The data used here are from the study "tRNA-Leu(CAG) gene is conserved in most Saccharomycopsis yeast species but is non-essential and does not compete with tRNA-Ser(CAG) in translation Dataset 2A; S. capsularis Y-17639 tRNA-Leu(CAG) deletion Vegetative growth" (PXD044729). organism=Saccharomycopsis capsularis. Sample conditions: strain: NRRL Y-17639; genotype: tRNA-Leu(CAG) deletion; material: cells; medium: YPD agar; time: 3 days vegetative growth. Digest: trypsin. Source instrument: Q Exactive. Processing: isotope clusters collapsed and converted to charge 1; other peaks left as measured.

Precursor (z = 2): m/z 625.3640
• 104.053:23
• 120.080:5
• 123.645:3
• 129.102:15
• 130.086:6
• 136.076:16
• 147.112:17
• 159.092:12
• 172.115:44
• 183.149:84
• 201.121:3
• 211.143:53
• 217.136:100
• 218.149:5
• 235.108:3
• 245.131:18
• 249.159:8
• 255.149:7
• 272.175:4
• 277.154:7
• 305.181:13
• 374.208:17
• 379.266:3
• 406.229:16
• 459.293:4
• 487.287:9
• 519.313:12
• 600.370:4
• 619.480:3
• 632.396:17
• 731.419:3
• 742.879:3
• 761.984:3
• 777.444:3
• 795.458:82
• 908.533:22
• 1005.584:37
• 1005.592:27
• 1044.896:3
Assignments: 147.112 is y1 +K; 218.149 is y2 +A; 305.181 is y3 +S; 406.229 is y4 +T; 519.313 is y5 +L; 632.396 is y6 +L; 795.458 is y7 +Y; 1005.592 is y9 +PL; 245.131 is b2 +ML; 731.419 is b6; 129.102 is y1-18; 130.086 is y1-17; 201.121 is y2-17; 777.444 is y7-18; 217.136 is a2; 183.149 is int. LP-28; 211.143 is int. LP; 249.159 is int. LY-28; 277.154 is int. LY; 374.208 is int. PLY; 487.287 is int. LPLY; 600.370 is int. PLYLL; 104.053 is Imm-M; 136.076 is Imm-Y
First choice: MLPLYLLTSAK
Conf.: almost certain, 99%
Mods: none | Calculated monoisotopic mass: 1248.7152 Da | Intensity explained: 78% | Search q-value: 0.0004 | Observed mass: 1248.713 Da